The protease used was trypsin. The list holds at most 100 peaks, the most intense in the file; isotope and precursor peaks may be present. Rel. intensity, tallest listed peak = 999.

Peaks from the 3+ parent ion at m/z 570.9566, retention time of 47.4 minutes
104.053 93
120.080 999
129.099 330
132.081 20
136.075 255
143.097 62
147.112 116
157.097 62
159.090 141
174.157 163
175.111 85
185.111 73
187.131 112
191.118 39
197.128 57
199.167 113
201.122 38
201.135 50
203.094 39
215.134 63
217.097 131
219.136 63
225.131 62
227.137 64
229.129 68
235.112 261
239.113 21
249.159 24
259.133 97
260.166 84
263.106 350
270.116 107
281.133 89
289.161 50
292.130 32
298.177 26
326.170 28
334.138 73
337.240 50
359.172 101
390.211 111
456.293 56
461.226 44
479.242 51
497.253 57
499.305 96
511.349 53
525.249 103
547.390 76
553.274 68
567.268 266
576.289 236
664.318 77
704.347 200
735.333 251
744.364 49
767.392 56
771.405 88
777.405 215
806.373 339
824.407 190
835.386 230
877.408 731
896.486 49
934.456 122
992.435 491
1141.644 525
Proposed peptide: AHPNFPIVMQWTGGR, 99%
Intensity explained: 30%
Precursor neutral mass: 1709.848 Da
Order not fixed by the main ion series: A1-F5, G13-R15
Peak labels:
104.053 imm(M)
120.080 imm(F)
159.090 imm(W)
289.161 y3
359.172 int(PNF)
390.211 y4
567.268 b5
576.289 y5
664.318 b6
704.347 y6
777.405 b7
835.386 y7
934.456 y8